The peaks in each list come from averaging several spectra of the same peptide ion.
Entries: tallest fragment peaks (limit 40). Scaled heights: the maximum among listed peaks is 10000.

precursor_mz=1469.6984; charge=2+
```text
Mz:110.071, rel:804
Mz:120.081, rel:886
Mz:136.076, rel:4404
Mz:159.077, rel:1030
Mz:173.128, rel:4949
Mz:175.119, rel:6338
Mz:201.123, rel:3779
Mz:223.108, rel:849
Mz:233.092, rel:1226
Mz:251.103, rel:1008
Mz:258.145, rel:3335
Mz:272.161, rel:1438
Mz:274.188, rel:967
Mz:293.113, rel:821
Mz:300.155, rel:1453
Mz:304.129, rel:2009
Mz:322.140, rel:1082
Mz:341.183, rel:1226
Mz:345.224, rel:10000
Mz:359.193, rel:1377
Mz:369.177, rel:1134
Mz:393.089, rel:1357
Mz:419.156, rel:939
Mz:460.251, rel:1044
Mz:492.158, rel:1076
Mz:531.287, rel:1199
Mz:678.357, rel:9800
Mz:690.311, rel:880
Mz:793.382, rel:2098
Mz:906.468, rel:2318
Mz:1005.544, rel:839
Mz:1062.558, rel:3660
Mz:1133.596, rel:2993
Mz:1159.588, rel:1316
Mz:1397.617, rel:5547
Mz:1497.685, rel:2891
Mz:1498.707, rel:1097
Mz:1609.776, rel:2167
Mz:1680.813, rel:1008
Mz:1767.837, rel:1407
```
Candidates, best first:
1. APAMM(ox)AGHSLGEYSALVCAGVIDFADAVR	50%
2. APAM(ox)MAGHSLGEYSALVCAGVIDFADAVR	35%
Positional isomers that this scan does not fully resolve.
From protein: Malonyl CoA-acyl carrier protein transacylase (fabD, P0AAI9)
Residues: 84-112
Fragment assignments (top candidate): immonium H 110.071, immonium F 120.081, immonium Y 136.076, int SA 159.077, int SL-CO 173.128, y1 175.119, int SL 201.123, int YS-CO 223.108, int YS-H2O 233.092, int YS 251.103, int SLG 258.145, int SAL 272.161, y2 274.188, int EY 293.113, int LGE 300.155, int YSA-H2O 304.129, int YSA 322.140, y3 345.224, y4 460.251, y5 531.287, y6 678.357, y7 793.382, y8 906.468, y9 1005.544, y10 1062.558, y11 1133.596

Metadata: The biological source of the sample is Escherichia coli. Which fragmentation method? HCD.